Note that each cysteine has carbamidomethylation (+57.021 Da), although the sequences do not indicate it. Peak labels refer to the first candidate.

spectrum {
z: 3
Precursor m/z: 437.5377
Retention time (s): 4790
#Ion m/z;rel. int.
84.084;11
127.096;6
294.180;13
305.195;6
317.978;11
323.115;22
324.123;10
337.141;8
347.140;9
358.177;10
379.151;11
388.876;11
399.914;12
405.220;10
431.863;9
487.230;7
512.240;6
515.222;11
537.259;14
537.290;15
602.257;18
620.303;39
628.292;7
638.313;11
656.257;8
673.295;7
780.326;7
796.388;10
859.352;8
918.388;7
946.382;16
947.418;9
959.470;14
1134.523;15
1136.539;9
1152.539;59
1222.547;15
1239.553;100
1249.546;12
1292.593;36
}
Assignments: 294.180 = y2 +FK; 537.259 = y4 +NE; 638.313 = y5 +T; 512.240 = y8²⁺ +RND; 1152.539 = y9 +E; 1239.553 = y10 +S; 673.295 = b6; 405.220 = y3-H2O; 620.303 = y5-H2O; 1134.523 = y9-H2O; 1222.547 = y10-NH3; 656.257 = b6-NH3; 431.863 = parent-NH3³⁺; 515.222 = int ERND
Best match: ASERNDTNEFK
Confidence in the match: probable
Other possibilities: nothing close
Modifications: none; Chemical formula: C53H83N17O22; Monoisotopic mass: 1309.5899 Da; Error: +1.1 ppm; Explained intensity: 51%; Bonds covered: 6 of 10; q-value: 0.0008; Species: Helicobacter pylori; Precursor neutral mass: 1309.591 Da

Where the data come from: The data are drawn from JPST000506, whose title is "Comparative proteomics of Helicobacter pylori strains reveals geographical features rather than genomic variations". Recorded for this sample: organism: Helicobacter pylori. Digestion of the proteins employed trypsin.